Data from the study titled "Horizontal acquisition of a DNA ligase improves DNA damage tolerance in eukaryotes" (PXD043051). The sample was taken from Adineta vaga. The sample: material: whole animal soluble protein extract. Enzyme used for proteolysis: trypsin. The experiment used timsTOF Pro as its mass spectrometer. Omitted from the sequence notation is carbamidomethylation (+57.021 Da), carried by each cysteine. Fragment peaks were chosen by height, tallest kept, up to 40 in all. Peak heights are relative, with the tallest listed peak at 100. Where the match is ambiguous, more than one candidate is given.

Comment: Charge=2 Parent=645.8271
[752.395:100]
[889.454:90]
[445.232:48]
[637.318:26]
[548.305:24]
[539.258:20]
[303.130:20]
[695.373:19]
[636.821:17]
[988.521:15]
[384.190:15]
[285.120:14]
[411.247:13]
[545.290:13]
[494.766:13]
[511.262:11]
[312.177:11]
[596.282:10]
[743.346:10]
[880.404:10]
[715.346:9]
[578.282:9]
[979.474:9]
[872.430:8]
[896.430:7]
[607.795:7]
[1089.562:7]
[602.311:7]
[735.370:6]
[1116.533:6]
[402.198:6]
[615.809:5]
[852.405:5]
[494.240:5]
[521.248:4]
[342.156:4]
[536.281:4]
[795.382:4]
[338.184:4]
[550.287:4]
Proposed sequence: SNTVHGFHVHR
Chance of being right: 0.99
Mass error: +1.5 ppm
Intensity explained: 91%
Bond coverage: 10 of 10
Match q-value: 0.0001
Measured neutral mass: 1289.640 Da
Order not fixed by the main ion series: none
Peaks accounted for: 752.395 -> y6; 889.454 -> y7; 445.232 -> y7++; 637.318 -> prec-NH3++; 548.305 -> y4; 539.258 -> b5; 303.130 -> b3; 695.373 -> y5; 636.821 -> prec-H2O++; 988.521 -> y8; 384.190 -> b4-H2O; 285.120 -> b3-H2O; 411.247 -> y3; 545.290 -> y9++; 494.766 -> y8++; 511.262 -> a5; 312.177 -> y2; 596.282 -> b6; 743.346 -> b7; 880.404 -> b8; 979.474 -> b9; 872.430 -> y7-NH3; 1089.562 -> y9; 602.311 -> y10++; 735.370 -> y6-NH3; 1116.533 -> b10; 402.198 -> b4; 521.248 -> b5-H2O; 342.156 -> internal HGF; 536.281 -> y9-H2O++; 338.184 -> internal TVH